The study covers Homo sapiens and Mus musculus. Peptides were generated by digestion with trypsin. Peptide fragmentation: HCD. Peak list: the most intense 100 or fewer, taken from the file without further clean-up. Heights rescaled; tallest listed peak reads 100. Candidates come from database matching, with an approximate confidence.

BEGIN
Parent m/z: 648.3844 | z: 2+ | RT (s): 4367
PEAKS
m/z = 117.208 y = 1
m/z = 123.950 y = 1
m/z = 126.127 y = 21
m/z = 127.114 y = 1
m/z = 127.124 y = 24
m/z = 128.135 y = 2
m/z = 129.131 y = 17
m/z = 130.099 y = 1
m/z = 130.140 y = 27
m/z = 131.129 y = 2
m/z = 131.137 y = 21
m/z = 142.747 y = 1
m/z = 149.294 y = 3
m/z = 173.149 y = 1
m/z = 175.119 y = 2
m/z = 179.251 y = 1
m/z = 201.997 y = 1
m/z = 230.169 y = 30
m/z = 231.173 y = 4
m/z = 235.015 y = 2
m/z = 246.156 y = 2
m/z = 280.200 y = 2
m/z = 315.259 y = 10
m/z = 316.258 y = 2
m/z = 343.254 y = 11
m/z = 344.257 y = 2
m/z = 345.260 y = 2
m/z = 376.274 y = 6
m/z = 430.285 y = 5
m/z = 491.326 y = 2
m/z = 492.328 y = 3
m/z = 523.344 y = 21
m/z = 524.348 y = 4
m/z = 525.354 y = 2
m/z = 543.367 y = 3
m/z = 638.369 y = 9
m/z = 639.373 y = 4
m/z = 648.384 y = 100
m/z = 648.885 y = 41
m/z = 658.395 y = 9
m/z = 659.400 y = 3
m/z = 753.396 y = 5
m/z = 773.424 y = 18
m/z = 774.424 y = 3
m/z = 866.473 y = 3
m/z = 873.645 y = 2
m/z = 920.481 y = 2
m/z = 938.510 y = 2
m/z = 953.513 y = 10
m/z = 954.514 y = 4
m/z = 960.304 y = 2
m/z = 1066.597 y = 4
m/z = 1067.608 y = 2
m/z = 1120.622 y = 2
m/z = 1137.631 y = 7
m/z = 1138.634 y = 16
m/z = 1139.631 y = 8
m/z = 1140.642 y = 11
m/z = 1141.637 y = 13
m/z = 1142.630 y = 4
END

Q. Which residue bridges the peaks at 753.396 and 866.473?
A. Peak-to-peak difference 113.077; matches leucine or isoleucine (L/I), residue mass 113.084.

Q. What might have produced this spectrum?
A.
* [TMT6plex]-LSLDDFK[TMT6plex] (confidence 0.99)

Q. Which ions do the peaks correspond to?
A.
m/z 648.38: precursor(2+)
m/z 648.89: precursor(2+) isotope
m/z 230.17: cleaved tag
m/z 130.14: reporter
m/z 127.12: reporter
m/z 523.34: y2
m/z 126.13: reporter
m/z 131.14: reporter
m/z 773.42: b5
m/z 129.13: reporter
m/z 343.25: b1
m/z 953.51: y6
m/z 315.26: a1
m/z 658.40: b4
m/z 638.37: y3
m/z 376.27: y1
m/z 430.29: b2
m/z 753.40: y4
m/z 231.17: cleaved tag isotope
m/z 639.37: y3 isotope
m/z 954.51: y6 isotope
m/z 524.35: y2 isotope
m/z 774.42: b5 isotope
m/z 543.37: b3
m/z 866.47: y5
m/z 659.40: b4 isotope
m/z 920.48: b6
m/z 128.14: reporter
m/z 344.26: b1 isotope
m/z 525.35: y2 2nd isotope

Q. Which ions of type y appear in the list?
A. y1, y2, y3, y4, y5 and y6.